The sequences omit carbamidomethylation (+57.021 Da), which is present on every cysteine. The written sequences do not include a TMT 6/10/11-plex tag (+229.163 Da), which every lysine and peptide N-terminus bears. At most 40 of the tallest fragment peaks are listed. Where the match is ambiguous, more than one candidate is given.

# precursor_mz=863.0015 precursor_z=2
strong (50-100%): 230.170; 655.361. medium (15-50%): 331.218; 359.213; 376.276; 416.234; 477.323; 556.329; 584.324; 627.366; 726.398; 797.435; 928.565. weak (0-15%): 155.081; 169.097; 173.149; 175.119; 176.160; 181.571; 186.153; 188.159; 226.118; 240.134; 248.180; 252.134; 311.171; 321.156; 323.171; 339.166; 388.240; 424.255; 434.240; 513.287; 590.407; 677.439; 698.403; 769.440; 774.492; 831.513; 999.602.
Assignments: 376.276 (y1 +K) | 477.323 (y2 +T) | 590.407 (y3 +L) | 677.439 (y4 +S) | 774.492 (y5 +P) | 831.513 (y6 +G) | 928.565 (y7 +P) | 999.602 (y8 +A) | 359.213 (b1 +E) | 416.234 (b2 +G) | 513.287 (b3 +P) | 584.324 (b4 +A) | 655.361 (b5 +A) | 726.398 (b6 +A) | 797.435 (b7 +A) | 331.218 (a1) | 388.240 (a2) | 556.329 (a4) | 627.366 (a5) | 698.403 (a6) | 769.440 (a7) | 155.081 (int(GP)) | 169.097 (int(PA)) | 226.118 (int(GPA)) | 240.134 (int(PAA)) | 252.134 (int(PGP)) | 311.171 (int(PAAA)) | 323.171 (int(APGP)) | 339.166 (int(PGPS)) | 230.170 (cleaved tag)
Top candidate: EGPAAAAPGPSLTK
Estimated probability: 99%
Other candidates: -
Modified residues: only the fixed ones
Formula: C71[13C]8H131N17[15N]2O23
Calculated monoisotopic mass: 1723.9874 Da
Explained intensity: 91%
Bonds covered: 13 of 13
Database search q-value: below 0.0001
Protein: LIM and calponin homology domains-containing protein 1 (Limch1, Q3UH68)
Position in protein: 577-590
Protein's organism: Mus musculus
Measured neutral mass: 1723.988 Da

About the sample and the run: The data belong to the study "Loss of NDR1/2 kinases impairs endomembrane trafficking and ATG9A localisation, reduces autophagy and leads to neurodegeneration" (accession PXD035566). Sample from Mus musculus. Sample details: strain: C57BL/6J background; material: hippocampus; time: postnatal day 20; extract: total proteome (phospho-enrichment flow-through), high-pH reversed-phase fraction; tmt mix: 5 control and 5 Ndr1/2 double knockout hippocampi; fraction: high-pH fraction 4. Protease used: trypsin. The mass spectrometer used was Orbitrap Eclipse, with HCD as the fragmentation method.